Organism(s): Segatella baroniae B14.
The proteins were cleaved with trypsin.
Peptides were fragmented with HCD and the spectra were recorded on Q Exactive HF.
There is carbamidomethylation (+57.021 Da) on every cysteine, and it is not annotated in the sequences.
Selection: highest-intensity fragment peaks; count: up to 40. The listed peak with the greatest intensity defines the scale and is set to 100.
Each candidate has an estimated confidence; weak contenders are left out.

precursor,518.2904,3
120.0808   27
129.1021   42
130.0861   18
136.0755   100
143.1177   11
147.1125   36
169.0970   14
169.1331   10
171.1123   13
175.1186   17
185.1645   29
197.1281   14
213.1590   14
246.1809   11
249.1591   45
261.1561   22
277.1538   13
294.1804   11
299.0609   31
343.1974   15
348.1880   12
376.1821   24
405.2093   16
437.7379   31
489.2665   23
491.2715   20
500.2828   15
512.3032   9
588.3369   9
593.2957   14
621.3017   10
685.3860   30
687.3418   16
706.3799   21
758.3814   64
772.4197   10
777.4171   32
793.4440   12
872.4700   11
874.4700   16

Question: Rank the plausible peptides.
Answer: VIAVEPATSPVLN[Deamidated]GGK
Match confidence: confident, 99%

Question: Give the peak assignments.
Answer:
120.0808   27 n/a
129.1021   42 y1-H2O
130.0861   18 y1-NH3
136.0755   100 n/a
143.1177   11 n/a
147.1125   36 y1
169.0970   14 n/a
169.1331   10 n/a
171.1123   13 n/a
175.1186   17 n/a
185.1645   29 a2
197.1281   14 n/a
213.1590   14 b2
246.1809   11 n/a
249.1591   45 n/a
261.1561   22 y3
277.1538   13 n/a
294.1804   11 n/a
299.0609   31 n/a
343.1974   15 y7++
348.1880   12 n/a
376.1821   24 y4
405.2093   16 n/a
437.7379   31 n/a
489.2665   23 y5
491.2715   20 n/a
500.2828   15 n/a
512.3032   9 b5
588.3369   9 y6
593.2957   14 n/a
621.3017   10 n/a
685.3860   30 y7
687.3418   16 n/a
706.3799   21 n/a
758.3814   64 n/a
772.4197   10 y8
777.4171   32 n/a
793.4440   12 n/a
872.4700   11 n/a
874.4700   16 n/a

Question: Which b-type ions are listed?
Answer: b2 and b5.

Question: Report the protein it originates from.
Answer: Cysteine synthase (cysK, D8DV72), residues 202 to 217.